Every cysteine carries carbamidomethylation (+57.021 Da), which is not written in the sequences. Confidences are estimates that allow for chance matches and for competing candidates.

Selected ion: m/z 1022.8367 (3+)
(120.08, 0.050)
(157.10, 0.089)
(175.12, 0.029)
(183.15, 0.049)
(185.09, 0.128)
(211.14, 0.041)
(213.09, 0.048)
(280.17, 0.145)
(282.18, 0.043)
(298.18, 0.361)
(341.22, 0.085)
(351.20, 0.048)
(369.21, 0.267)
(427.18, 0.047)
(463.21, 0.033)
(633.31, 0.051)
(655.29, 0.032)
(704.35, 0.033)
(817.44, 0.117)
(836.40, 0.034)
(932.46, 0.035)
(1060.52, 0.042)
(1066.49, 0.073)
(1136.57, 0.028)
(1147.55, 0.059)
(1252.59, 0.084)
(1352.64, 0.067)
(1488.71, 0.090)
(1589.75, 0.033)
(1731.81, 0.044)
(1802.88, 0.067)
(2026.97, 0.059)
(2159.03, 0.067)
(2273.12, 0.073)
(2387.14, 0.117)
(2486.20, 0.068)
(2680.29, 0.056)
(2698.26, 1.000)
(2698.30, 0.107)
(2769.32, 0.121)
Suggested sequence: SPLAPDVDLDQLAAATHGFSGADLAGICQR (prob. 0.99)
Modified residues: only the fixed ones
Calculated monoisotopic mass: 3065.4876 Da
Precursor mass error: +0.2 ppm
Bonds covered: 19 of 29
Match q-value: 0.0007
Stretches of unproven order: S1-P2, P5-D6, D10-L12, H17-F19, G21-A22, G26-I27, C28-Q29
Fragment ions:
* 120.08 = imm. F
* 157.10 = a2
* 175.12 = y1
* 183.15 = int PL-CO
* 185.09 = b2
* 211.14 = int PL
* 213.09 = int PD
* 280.17 = b3-H2O
* 282.18 = int PLA
* 298.18 = b3
* 341.22 = a4
* 351.20 = b4-H2O
* 369.21 = b4
* 427.18 = int PDVD
* 463.21 = y3
* 633.31 = y5
* 655.29 = int PDVDLD
* 704.35 = y6
* 817.44 = y7
* 932.46 = y8
* 1060.52 = y10
* 1136.57 = y22^2
* 1147.55 = y11
* 1488.71 = y14
* 1589.75 = y15
* 1731.81 = y17
* 1802.88 = y18
* 2026.97 = y20-NH3
* 2159.03 = y21
* 2387.14 = y23
* 2486.20 = y24
* 2680.29 = y26-H2O
* 2698.30 = y26
* 2769.32 = y27

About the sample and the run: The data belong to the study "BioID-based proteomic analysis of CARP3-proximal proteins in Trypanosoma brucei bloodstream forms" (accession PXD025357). The sample analysed here came from Trypanosoma brucei. The digesting enzyme was trypsin. The instrument in this experiment was Q Exactive. Peaks come from MaxQuant's processed lists, in which most multiply charged fragments are given as 1+.